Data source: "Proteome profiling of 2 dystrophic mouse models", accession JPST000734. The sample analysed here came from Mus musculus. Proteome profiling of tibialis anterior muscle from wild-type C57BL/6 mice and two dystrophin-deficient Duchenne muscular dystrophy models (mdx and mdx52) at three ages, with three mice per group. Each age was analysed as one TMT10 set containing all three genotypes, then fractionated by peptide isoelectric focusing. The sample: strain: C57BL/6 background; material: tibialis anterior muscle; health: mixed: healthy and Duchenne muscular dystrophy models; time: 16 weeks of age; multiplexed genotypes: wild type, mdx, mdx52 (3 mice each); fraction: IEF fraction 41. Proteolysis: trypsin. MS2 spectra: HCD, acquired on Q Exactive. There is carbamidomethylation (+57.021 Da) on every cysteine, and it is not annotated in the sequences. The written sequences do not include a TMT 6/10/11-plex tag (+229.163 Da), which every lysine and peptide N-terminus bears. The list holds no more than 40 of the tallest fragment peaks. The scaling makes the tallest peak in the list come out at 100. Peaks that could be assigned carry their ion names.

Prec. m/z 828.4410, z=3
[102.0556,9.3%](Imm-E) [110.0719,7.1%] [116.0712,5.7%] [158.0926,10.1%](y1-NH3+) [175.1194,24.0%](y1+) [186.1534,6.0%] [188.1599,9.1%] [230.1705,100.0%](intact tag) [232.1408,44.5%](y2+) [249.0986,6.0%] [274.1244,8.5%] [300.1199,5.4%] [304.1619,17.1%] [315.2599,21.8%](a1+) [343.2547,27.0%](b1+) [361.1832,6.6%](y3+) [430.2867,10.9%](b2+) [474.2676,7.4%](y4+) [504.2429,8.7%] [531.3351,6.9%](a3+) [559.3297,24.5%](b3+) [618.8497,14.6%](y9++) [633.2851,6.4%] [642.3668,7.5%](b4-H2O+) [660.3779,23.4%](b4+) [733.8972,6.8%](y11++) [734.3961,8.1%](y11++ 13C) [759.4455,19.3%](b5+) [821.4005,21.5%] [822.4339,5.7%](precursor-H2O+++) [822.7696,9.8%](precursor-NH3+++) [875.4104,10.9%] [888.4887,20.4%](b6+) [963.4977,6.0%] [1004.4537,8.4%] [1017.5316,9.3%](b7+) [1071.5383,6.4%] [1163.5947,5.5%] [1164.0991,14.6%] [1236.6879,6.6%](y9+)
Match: LSETVEETEGNSFKLEGR (prob. 99%)
Mods: only the fixed ones; Intensity explained: 73%; Bond coverage: 12 of 17; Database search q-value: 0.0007; From protein: Titin (Ttn, A2ASS6); Species: Mus musculus; Observed mass: 2482.301 Da; Order not fixed by the main ion series: T8-E9, G10-K14